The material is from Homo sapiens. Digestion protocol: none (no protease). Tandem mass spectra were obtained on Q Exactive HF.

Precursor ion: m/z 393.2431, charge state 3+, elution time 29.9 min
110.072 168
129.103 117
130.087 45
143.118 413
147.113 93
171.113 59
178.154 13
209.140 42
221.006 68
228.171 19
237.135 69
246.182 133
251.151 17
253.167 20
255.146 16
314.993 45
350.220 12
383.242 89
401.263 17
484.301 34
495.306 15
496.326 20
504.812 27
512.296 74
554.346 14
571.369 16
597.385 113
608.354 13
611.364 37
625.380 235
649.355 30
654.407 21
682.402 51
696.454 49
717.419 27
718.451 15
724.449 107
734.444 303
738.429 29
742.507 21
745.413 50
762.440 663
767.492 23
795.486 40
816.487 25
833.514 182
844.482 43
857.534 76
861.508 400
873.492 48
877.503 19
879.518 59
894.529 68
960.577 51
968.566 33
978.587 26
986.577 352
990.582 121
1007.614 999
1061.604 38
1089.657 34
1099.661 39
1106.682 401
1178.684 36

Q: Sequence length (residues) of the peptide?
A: 10 residues.

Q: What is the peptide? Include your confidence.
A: AVLRNQIHVK (0.99)

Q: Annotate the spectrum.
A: 1007.614 is y8 | 143.118 is a2 | 1106.682 is y9 | 110.072 is Imm-H | 246.182 is y2 | 990.582 is y8-NH3 | 129.103 is y1-H2O | 147.113 is y1 | 383.242 is y3 | 512.296 is int. LRNQ | 237.135 is int. HV | 894.529 is y7 | 171.113 is b2 | 682.402 is b6 | 130.087 is y1-NH3 | 209.140 is int. HV-CO | 795.486 is b7 | 1089.657 is y9-NH3 | 738.429 is y6 | 767.492 is a7 | 654.407 is a6 | 496.326 is y4 | 228.171 is y2-H2O | 877.503 is y7-NH3 | 251.151 is int. IH | 554.346 is b5 | 350.220 is int. IHV

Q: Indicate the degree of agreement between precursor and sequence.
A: Since the calculated m/z is 393.2437, the error works out to -1.4 ppm.

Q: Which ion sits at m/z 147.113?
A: For m/z 147.113, the assignment is y1: the last residue (K), charge 1+.

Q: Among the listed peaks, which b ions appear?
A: b2, b5, b6 and b7.